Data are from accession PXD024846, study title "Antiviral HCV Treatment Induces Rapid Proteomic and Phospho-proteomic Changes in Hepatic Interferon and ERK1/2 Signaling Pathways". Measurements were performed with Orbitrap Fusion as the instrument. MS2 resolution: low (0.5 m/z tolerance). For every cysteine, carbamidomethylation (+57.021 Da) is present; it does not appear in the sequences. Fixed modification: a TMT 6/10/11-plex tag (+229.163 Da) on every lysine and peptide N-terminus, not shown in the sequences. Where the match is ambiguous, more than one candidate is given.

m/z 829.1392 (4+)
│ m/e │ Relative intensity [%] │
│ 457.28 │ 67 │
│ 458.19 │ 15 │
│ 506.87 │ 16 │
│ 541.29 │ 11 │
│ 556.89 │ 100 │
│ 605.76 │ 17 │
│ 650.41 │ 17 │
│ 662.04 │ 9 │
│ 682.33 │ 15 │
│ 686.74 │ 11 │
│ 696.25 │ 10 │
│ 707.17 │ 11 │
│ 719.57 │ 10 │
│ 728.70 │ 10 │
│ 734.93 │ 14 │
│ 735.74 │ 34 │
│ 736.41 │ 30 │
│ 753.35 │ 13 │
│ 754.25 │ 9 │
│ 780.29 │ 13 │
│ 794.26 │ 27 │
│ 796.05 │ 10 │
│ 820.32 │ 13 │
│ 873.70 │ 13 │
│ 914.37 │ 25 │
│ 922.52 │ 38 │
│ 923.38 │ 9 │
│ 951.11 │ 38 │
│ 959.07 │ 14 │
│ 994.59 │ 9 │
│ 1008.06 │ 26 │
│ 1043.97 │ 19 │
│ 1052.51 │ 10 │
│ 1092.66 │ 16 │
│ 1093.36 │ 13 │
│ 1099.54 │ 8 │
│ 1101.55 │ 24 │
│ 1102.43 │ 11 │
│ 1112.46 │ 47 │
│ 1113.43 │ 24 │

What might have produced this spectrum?
QVPGAAGDSSEANGPCPS(+79.97)PIPTPEQGLSQR [very strong, 98%]

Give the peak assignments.
y8 914.37; y10 +PT 1112.46; y10 2+ 556.89; y16 2+ 922.52; y17 2+ +G 951.11; y18 2+ +N 1008.06; b2 +QV 457.28; b5 +PGA 682.33; b6 +A 753.35; b10 1099.54; b14 2+ 735.74; b20 2+ 1101.55; y18-H3PO4 2+ 959.07; y19-H3PO4 2+ 994.59; b20-H3PO4 2+ 1052.51; b20-H2O 2+ 1092.66; y15 2+ or y16-H3PO4 2+ 873.70; b2 M+1 458.19; y10 M+1 1113.43

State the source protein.
Paralemmin-3 (PALM3, A6NDB9), residues 172 to 201.